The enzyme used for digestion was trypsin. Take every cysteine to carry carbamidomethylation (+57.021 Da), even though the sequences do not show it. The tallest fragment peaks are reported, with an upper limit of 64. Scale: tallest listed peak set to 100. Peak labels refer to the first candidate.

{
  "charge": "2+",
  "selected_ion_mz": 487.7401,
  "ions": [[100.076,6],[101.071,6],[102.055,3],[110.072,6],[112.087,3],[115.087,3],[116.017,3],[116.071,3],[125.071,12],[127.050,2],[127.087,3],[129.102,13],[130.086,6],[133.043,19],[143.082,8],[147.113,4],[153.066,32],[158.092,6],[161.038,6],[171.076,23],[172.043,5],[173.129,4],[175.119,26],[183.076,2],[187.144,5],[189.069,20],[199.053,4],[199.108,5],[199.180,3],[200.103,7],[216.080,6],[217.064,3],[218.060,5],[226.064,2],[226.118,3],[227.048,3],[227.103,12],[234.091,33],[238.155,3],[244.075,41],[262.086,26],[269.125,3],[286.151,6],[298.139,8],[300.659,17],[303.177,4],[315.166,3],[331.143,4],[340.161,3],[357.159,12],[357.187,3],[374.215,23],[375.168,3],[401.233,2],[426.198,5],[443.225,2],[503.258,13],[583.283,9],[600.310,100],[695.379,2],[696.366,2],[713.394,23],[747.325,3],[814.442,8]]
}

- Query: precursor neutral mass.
  973.466 Da. Working: subtract the proton mass 1.00728 from the m/z, then multiply by 2.

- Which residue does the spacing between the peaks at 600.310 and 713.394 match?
  The distance between the peaks is 113.084, which fits the residue mass of leucine or isoleucine (L/I), 113.084.

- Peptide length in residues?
  A total of 8 residues.

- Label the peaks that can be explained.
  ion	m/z
y1+ +R	175.119
y2+ +Q	303.177
y3+ +A	374.215
y4+ +E	503.258
y5+ +P	600.310
y5++	300.659
y6+ +L	713.394
y7+ +T	814.442
b2+ +CT	262.086
b3+ +L	375.168
y1-NH3+	158.092
y2-NH3+	286.151
y3-NH3+	357.187
y5-NH3+	583.283
y6-H2O+	695.379
y6-NH3+	696.366
b2-H2O+	244.075
b3-H2O+	357.159
a1+	133.043
a2+	234.091
int(PE-CO)	199.108
int(AQ)	200.103
int(PE)	227.103
int(PEA)	298.139
int(PEAQ)	426.198
imm Q	101.071
imm E	102.055
imm R-NH3	112.087

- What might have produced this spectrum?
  {"CTLPEAQR": 0.99}

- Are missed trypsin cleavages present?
  No.

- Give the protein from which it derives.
  Albumin (Alb, P02770), residues 462 to 469.

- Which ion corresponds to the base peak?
  The ion at m/z 600.310 is y5+, corresponding to the last 5 residues (PEAQR), charge 1+.